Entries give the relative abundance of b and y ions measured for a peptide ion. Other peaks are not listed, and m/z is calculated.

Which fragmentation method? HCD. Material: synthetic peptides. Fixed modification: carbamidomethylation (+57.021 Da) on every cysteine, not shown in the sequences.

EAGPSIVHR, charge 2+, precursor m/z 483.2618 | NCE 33
175.119	49	y1
201.087	8	b2
306.185	5	y5^2+
312.178	48	y2
354.711	58	y6^2+
383.222	55	y7^2+
411.246	100	y3
418.741	12	y8^2+
524.330	47	y4
611.362	90	y5
708.415	37	y6
765.437	58	y7
836.474	5	y8

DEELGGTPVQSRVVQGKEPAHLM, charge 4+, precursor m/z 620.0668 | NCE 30
150.058	7	y1
245.077	100	b2
263.142	12	y2
374.119	62	b3
400.201	10	y3
413.218	1	y7^2+
441.729	2	y8^2+
487.203	4	b4
505.758	1	y9^2+
555.292	1	y10^2+
560.307	2	y15^3+
568.291	19	y5
592.658	51	y16^3+
626.340	5	y17^3+
645.347	6	y18^3+
664.355	11	y19^3+
697.334	4	y6
702.049	3	y20^3+
726.393	9	y13^2+
790.422	23	y14^2+
839.956	12	y15^2+
882.450	7	y8
888.483	61	y16^2+
967.517	4	y18^2+
996.028	13	y19^2+
1010.509	3	y9

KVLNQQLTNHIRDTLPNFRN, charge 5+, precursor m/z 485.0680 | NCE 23
133.061	5	y1
218.619	4	y3^2+
228.171	6	b2
289.162	10	y2
292.182	17	b5^2+
324.167	59	y5^2+
341.255	17	b3
356.211	6	b6^2+
436.230	35	y3
455.298	12	b4
461.581	3	y11^3+
488.746	5	y8^2+
499.595	3	y12^3+
533.278	43	y13^3+
550.273	27	y4
554.641	28	b14^3+
570.973	100	y14^3+
583.356	19	b5
592.336	66	b15^3+
613.659	27	y15^3+
623.339	4	y10^2+
624.687	3	b16^3+
647.326	36	y5
656.345	3	y16^3+
662.701	8	b17^3+
711.415	7	b6
748.889	4	y12^2+
799.413	4	y13^2+
831.458	9	b14^2+
888.000	2	b15^2+

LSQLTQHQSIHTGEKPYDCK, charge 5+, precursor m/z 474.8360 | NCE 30
147.113	20	y1
201.123	30	b2
307.143	100	y2
329.182	11	b3
341.647	39	y5^2+
412.189	8	y10^3+
422.170	11	y3
498.726	13	y8^2+
549.250	34	y9^2+
567.267	36	y14^3+
585.234	12	y4
609.953	5	y15^3+
617.780	20	y10^2+
643.635	47	y16^3+
681.330	91	y17^3+
682.286	51	y5
717.838	20	y12^2+
781.867	12	y13^2+
810.381	5	y6
850.396	21	y14^2+
996.445	10	y8
1097.493	6	y9

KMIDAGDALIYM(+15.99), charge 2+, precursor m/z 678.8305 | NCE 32
166.053	68	y1
260.143	1	b2
329.117	100	y2
366.173	1	b7^2+
373.227	5	b3
401.692	1	b8^2+
442.201	5	y3
458.234	1	b9^2+
488.254	5	b4
555.285	1	y4
559.291	4	b5
616.312	3	b6
731.339	7	b7
802.376	18	b8
915.460	42	b9
1028.544	27	b10
1191.608	3	b11